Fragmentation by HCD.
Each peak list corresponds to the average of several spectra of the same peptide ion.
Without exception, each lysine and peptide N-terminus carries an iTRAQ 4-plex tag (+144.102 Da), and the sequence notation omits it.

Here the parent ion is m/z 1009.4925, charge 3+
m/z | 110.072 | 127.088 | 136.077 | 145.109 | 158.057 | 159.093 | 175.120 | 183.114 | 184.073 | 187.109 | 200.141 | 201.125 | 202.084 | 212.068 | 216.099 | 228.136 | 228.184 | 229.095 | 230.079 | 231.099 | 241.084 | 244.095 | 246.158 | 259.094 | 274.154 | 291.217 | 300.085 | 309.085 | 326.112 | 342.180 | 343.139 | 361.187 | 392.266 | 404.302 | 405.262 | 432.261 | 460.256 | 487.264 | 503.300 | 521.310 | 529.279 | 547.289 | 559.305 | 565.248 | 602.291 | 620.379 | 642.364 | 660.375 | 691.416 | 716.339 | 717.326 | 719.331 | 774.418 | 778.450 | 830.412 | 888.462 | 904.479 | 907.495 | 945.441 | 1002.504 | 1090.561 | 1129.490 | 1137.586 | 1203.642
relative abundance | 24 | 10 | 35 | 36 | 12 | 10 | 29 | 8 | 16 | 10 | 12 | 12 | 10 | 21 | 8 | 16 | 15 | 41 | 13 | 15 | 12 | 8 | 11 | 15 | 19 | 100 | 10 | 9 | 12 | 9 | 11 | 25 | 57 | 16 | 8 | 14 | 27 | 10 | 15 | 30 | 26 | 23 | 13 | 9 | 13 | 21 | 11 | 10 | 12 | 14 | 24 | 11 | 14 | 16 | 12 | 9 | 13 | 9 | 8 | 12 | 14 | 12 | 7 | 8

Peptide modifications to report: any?
No modifications to list.

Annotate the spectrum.
175.12 = y1 +R, 904.48 = y6, 1090.56 = y7 +W, 1203.64 = y8 +L, 274.15 = b1 +E, 361.19 = b2 +S, 460.26 = b3 +V, 547.29 = b4 +S, 660.38 = b5 +L, 774.42 = b6 +N, 888.46 = b7 +N, 1002.50 = b8 +N, 529.28 = b4-18, 642.36 = b5-18, 246.16 = a1, 432.26 = a3, 342.18 = internal LNN, 343.14 = internal NNN, 159.09 = W immonium, 145.11 = whole tag

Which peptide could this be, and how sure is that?
ESVSLNNNIMDNNSFLWNNKNDR
Probability correct: 0.99
Competing matches: none

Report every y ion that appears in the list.
y1, y6, y7 and y8.

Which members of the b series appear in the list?
b1, b2, b3, b4, b5, b6, b7 and b8.

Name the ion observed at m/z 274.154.
m/z 274.154 is labelled b1, which refers to the first residue (E), charge 1+.